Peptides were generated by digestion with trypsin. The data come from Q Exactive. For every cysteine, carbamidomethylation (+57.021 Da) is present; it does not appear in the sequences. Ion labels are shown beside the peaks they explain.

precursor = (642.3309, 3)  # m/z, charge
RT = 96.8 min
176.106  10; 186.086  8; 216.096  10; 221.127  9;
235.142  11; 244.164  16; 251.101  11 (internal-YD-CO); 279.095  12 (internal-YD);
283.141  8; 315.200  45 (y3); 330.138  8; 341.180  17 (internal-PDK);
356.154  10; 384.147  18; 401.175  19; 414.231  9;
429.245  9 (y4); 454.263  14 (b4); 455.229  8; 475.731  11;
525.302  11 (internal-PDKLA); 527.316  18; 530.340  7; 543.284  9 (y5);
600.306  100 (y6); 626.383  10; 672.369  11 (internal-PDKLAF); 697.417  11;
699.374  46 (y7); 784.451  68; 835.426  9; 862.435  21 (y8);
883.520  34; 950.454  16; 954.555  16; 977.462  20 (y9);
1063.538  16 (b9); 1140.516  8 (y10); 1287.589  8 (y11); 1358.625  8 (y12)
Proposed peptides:
#1 IPDKLAFYDYVGNNPAK [99%]
Matched intensity: 52%
Cleavages seen: 11 of 16
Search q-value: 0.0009